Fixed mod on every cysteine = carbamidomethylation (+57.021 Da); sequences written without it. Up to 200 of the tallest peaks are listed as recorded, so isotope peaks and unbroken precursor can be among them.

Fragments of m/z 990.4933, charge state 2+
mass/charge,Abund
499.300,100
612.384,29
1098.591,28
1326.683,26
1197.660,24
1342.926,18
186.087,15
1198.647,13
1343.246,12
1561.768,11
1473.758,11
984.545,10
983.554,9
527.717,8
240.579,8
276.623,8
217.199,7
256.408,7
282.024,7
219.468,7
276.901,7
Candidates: {"ANFSSFEVDEELLPNLR": "99%"}
PTMs: none | Formula: C88H134N22O30 | Monoisotopic mass: 1978.9636 Da | Precursor error: +4.3 ppm | Cleavages seen: 8 of 16 | Protein: ATP synthase subunit gamma (BJF96_g4716, A0A2J8DV25) | Residues: 215-231 | Species: Verticillium dahliae | Neutral mass: 1978.972 Da | Order not shown by the fragments: A1-N2, F3-S5, E10-L12, P14-R17
Ion assignments:
  499.300 y4
  612.384 y5
  1098.591 y9
  1326.683 y11
  1197.660 y10
  186.087 b2
  1473.758 y12
  983.554 y8

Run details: Organism: Verticillium dahliae JR2. Sample details: strain: JR2; material: mycelium; medium: potato dextrose medium; time: 72 h growth; extract: GFP-Trap affinity pull-down. The digesting enzyme was trypsin. Analysis was carried out on Q Exactive HF. Note that fragments of known charge are reported as if singly charged.